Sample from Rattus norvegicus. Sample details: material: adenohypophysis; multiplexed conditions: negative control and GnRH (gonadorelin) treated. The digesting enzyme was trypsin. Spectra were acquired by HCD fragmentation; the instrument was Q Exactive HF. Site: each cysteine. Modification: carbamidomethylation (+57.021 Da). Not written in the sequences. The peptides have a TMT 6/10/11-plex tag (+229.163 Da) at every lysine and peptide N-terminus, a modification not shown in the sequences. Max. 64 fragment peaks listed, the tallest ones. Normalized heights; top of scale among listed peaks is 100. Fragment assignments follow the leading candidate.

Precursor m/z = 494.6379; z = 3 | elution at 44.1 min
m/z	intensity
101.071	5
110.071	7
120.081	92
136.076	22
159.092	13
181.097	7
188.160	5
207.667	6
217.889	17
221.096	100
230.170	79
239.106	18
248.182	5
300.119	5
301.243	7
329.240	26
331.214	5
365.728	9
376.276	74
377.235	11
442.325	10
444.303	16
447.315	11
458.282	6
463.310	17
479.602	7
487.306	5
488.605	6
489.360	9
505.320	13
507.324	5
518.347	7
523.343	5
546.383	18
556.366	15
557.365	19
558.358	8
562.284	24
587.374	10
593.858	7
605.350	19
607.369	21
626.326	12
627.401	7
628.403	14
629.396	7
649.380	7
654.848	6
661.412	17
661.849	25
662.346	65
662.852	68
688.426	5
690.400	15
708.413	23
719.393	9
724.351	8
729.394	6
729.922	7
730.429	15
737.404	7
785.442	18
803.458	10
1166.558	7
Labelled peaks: {"imm Y": 136.076, "tag ion": 230.170, "b1": 331.214, "y1": 376.276, "b2": 444.303, "y2": 489.360, "y3": 546.383, "b3": 607.369, "y4": 661.412, "b4-18": 690.400, "b4": 708.413}
Matches:
#1 TIYTIDGLK, confident, 99%
Modified residues: only the fixed ones
Molecular formula: C63[13C]8H118N12[15N]2O19
Calculated mass: 1480.8907 Da
Matched intensity: 27%
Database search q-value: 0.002